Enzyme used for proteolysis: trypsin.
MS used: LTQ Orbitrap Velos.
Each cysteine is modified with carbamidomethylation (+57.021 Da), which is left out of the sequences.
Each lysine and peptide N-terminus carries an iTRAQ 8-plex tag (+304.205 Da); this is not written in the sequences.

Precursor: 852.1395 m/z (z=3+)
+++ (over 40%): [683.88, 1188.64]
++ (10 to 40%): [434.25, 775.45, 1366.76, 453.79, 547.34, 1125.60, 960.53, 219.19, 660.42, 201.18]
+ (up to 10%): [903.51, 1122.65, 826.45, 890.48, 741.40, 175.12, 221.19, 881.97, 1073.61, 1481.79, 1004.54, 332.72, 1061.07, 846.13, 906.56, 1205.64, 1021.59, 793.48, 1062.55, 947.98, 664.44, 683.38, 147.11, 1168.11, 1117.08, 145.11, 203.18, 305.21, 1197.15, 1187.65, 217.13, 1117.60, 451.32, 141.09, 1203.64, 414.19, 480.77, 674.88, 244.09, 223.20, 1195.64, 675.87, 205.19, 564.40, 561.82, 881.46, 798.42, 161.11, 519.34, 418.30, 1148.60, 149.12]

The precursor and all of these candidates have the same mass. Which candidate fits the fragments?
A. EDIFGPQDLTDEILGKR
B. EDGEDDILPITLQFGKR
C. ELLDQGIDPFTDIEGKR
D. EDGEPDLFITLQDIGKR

C = ELLDQGIDPFTDIEGKR. b and y ions with a match: 5 for A, 5 for B, 26 for C and 5 for D.

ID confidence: 99%
Peak assignments: 175.12: y1 +R, 664.44: y3 +GK, 332.72: y3^2+, 793.48: y4 +E, 906.56: y5 +I, 453.79: y5^2+, 1021.59: y6 +D, 1122.65: y7 +T, 561.82: y7^2+, 1366.76: y9 +PF, 683.88: y9^2+, 1481.79: y10 +D, 741.40: y10^2+, 826.45: y12^2+ +GI, 890.48: y13^2+ +Q, 947.98: y14^2+ +D, 1004.54: y15^2+ +L, 1061.07: y16^2+ +L, 434.25: b1 +E, 547.34: b2 +L, 660.42: b3 +L, 775.45: b4 +D, 903.51: b5 +Q, 960.53: b6 +G, 1073.61: b7 +I, 1188.64: b8 +D, 674.88: y9-H2O^2+, 881.46: y13-H2O^2+, 881.97: y13-NH3^2+, 519.34: a2, 846.13: prec-H2O^3+, 244.09: internal DQ, 414.19: internal LDQG, 305.21: whole tag